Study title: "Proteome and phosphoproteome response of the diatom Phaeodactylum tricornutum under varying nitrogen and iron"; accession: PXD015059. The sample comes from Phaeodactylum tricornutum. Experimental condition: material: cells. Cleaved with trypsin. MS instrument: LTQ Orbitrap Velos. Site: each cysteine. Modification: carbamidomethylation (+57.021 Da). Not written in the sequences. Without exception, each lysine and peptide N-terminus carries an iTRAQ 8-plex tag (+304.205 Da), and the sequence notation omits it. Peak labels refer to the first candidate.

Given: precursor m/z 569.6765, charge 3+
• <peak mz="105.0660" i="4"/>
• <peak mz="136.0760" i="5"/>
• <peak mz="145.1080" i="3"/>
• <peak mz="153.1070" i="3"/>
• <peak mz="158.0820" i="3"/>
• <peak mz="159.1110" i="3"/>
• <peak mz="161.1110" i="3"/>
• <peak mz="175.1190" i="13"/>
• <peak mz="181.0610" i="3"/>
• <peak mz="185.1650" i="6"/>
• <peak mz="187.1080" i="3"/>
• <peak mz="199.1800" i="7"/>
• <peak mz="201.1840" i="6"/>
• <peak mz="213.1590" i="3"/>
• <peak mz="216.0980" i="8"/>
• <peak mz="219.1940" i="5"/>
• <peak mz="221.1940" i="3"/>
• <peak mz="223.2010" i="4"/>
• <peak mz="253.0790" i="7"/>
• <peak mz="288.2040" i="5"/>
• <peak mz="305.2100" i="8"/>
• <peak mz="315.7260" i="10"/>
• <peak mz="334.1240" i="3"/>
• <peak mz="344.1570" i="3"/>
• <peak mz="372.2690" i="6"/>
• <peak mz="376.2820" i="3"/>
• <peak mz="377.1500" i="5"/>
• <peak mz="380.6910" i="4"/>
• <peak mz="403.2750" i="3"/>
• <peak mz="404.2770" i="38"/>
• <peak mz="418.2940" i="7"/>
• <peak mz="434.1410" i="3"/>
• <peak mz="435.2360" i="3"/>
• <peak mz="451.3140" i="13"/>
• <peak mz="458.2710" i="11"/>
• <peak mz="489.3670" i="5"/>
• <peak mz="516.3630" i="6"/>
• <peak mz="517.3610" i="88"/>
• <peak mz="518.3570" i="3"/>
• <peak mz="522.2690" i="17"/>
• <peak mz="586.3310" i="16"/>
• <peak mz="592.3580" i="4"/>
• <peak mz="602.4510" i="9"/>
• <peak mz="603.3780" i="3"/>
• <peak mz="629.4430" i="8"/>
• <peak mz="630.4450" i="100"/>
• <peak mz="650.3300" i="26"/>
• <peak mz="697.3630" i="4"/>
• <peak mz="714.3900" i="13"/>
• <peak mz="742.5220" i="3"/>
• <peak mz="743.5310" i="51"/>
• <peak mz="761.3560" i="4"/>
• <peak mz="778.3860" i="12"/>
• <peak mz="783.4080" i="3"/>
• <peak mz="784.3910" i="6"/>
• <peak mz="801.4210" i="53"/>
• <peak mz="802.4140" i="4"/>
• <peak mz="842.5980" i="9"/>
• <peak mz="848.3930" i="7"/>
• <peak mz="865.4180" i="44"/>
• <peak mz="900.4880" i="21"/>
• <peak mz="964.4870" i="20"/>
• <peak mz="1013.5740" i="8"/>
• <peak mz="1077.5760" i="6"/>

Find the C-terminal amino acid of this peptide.
R, arginine.

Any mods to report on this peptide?
Yes. Modification list: oxidation on M10.

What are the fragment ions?
175.1190: y1+ +R, 288.2040: y2+ +I, 435.2360: y3+ +M(+15.99), 522.2690: y4+ +S, 650.3300: y5+ +Q, 778.3860: y6+ +Q, 865.4180: y7+ +S, 964.4870: y8+ +V, 1077.5760: y9+ +L, 404.2770: b1+ +V, 517.3610: b2+ +L, 630.4450: b3+ +I, 743.5310: b4+ +L, 842.5980: b5+ +V, 458.2710: y4-CH4SO+, 586.3310: y5-CH4SO+, 714.3900: y6-CH4SO+, 761.3560: y6-NH3+, 380.6910: y6-H2O++, 801.4210: y7-CH4SO+, 848.3930: y7-NH3+, 900.4880: y8-CH4SO+, 1013.5740: y9-CH4SO+, 376.2820: a1+, 489.3670: a2+, 602.4510: a3+, 159.1110: int(VS-CO), 185.1650: int(LV-CO), 187.1080: int(VS), 213.1590: int(LV), 216.0980: int(SQ), 344.1570: int(SQQ), 305.2100: cleaved tag

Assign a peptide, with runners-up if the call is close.
VLILVSQQSM(+15.99)IR - 99%

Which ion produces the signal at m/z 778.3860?
m/z 778.3860 corresponds to y6+, i.e. the last 6 residues (QQSMIR), charge 1+.